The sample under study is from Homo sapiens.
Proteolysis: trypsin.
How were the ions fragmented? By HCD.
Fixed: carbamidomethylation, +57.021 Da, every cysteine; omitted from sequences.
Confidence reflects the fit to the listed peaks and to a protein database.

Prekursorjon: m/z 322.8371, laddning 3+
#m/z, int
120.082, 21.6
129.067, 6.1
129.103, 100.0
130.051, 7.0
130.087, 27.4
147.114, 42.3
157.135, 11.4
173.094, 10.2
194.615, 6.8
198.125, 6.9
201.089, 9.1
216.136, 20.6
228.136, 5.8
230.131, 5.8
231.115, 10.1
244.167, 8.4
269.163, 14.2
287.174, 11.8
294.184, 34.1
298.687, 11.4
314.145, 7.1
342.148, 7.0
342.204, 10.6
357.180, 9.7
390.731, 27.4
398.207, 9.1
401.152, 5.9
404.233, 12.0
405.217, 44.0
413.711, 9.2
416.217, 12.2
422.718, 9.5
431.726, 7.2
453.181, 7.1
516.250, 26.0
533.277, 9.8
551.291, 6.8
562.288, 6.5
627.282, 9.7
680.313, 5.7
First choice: SKAEEQFK (99%)
Modifications: none
Chemical formula: C42H67N11O15
Calculated mass: 965.4818 Da
Bond coverage: 5 of 7
Source protein: THO complex subunit 3 (THOC3, Q96J01)
Protein positions: 175-182
Organism: Homo sapiens
Order not shown by the fragments: S1-K2, E5-Q6
Ion assignments: 129.103 is y1-H2O, 405.217 is y3-NH3, 147.114 is y1, 294.184 is y2, 130.087 is y1-NH3, 120.082 is Imm-F, 216.136 is b2, 269.163 is b3-H2O, 416.217 is b4, 404.233 is y3-H2O, 287.174 is b3, 173.094 is internal-AE-CO, 533.277 is y4-H2O, 398.207 is b4-H2O, 201.089 is internal-AE, 431.726 is y7-NH3++, 198.125 is b2-H2O, 551.291 is y4